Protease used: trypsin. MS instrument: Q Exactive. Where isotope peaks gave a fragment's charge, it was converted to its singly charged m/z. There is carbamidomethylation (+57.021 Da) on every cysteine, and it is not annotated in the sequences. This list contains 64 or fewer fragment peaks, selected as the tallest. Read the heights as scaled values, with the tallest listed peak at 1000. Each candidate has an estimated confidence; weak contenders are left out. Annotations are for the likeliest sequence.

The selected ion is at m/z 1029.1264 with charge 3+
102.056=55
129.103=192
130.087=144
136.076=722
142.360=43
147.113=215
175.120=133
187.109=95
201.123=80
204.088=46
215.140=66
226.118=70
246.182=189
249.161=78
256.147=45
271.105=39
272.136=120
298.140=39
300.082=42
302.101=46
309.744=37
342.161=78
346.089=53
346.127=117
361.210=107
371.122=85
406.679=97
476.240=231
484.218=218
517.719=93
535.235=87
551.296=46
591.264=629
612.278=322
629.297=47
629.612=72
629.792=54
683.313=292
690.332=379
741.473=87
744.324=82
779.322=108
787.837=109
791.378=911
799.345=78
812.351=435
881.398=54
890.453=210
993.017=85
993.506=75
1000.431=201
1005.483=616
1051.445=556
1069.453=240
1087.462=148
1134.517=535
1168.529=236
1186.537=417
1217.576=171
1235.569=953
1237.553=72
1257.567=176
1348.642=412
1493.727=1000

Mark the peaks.
147.113 -> y1+, 246.182 -> y2+, 361.210 -> y3+, 476.240 -> y4+, 591.264 -> y5+, 690.332 -> y6+, 791.378 -> y7+, 890.453 -> y8+, 1005.483 -> y9+, 1134.517 -> y10+, 1235.569 -> y11+, 1348.642 -> y12+, 1237.553 -> y23++, 272.136 -> b2+, 484.218 -> b4+, 612.278 -> b5+, 683.313 -> b6+, 342.161 -> b6++, 812.351 -> b7+, 406.679 -> b7++, 1000.431 -> b9+, 1087.462 -> b10+, 1186.537 -> b11+, 1257.567 -> b12+, 629.297 -> b12++, 744.324 -> b14++, 787.837 -> b15++, 129.103 -> y1-H2O+, 130.087 -> y1-NH3+, 1217.576 -> y11-H2O+, 1493.727 -> y13-H2O+, 1069.453 -> b10-H2O+, 535.235 -> b10-H2O++, 1168.529 -> b11-H2O+, 779.322 -> b15-NH3++, 187.109 -> SV internal, 201.123 -> VT internal, 215.140 -> LT internal, 302.101 -> ADD internal, 346.089 -> DDD internal, 346.127 -> TED internal, 102.056 -> immonium E, 136.076 -> immonium Y

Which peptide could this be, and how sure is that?
1) RDPDQAESTSVADDSYLTEDVTVDDDVK 99%

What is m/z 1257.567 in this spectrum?
m/z 1257.567 represents b12+, namely the first 12 residues (RDPDQAESTSVA), charge 1+.

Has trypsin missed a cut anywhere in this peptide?
1 missed: after R1.

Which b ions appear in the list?
b2, b4, b5, b6, b7, b9, b10, b11, b12, b14 and b15.